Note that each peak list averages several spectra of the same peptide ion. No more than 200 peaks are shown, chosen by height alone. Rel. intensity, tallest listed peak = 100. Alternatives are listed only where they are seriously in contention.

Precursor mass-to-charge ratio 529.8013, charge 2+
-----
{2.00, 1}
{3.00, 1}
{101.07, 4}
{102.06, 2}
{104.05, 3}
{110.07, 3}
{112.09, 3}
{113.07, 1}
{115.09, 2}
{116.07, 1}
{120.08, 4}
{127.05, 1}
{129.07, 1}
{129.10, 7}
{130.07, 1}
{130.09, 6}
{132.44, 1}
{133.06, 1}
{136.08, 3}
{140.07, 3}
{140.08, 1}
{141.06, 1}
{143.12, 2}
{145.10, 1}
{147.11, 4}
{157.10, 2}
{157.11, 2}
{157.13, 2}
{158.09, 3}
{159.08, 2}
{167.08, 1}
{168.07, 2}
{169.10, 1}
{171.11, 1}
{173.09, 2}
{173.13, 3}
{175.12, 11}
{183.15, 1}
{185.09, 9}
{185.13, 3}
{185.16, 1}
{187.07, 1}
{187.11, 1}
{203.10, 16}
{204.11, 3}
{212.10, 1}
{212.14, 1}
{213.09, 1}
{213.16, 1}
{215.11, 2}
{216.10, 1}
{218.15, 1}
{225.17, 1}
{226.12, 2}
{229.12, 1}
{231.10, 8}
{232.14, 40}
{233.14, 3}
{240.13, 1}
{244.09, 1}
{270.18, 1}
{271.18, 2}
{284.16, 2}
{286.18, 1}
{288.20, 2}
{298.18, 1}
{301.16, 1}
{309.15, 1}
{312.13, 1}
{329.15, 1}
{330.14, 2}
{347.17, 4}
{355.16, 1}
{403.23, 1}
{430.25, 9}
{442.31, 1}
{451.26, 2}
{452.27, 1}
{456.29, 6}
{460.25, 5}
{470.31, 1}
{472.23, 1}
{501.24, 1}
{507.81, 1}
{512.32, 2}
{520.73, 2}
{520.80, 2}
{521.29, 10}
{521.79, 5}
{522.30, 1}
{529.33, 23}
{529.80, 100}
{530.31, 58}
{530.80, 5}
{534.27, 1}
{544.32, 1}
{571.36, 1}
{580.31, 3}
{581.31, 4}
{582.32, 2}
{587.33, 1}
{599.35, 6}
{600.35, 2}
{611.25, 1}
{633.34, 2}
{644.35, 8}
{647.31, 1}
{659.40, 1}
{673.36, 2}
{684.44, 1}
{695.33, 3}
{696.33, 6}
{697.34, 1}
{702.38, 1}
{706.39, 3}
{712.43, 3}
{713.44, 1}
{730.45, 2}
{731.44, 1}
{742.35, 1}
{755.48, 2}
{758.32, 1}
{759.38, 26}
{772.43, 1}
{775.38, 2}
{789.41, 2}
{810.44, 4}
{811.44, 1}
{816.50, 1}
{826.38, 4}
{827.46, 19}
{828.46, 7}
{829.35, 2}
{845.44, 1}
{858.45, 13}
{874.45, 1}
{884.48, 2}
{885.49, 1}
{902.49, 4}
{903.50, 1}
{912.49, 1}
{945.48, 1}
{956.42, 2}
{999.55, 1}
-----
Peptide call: RLSLELN[+0.9840]GR (confident, 99%)
Molecular formula: C44H79N15O15; Theoretical neutral mass: 1057.5880 Da; Share of listed intensity explained: 52%; Protein's organism: Escherichia coli; Residues whose order the peaks leave open: none
Matched peaks: 175.12 [y1+] | 232.14 [y2+] | 347.17 [y3+] | 460.25 [y4+] | 702.38 [y6+] | 789.41 [y7+] | 902.49 [y8+] | 470.31 [b4+] | 599.35 [b5+] | 712.43 [b6+] | 827.46 [b7+] | 884.48 [b8+] | 157.11 [y1-H2O+] | 158.09 [y1-NH3+] | 215.11 [y2-NH3+] | 329.15 [y3-H2O+] | 330.14 [y3-NH3+] | 810.44 [b7-NH3+] | 571.36 [a5+] | 684.44 [a6+] | 521.29 [precursor-NH3++] | 529.80 [precursor++] | 102.06 [E immonium] | 112.09 [R-NH3 immonium] | 233.14 [y2+ 13C] | 521.79 [precursor-NH3++ 13C] | 522.30 [precursor-NH3++ 13C2] | 530.31 [precursor++ 13C] | 530.80 [precursor++ 13C2] | 600.35 [b5+ 13C] | 713.44 [b6+ 13C] | 811.44 [b7-NH3+ 13C] | 828.46 [b7+ 13C] | 885.49 [b8+ 13C] | 903.50 [y8+ 13C]

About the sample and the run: The sample was obtained from Escherichia coli. Fragmentation mode: HCD.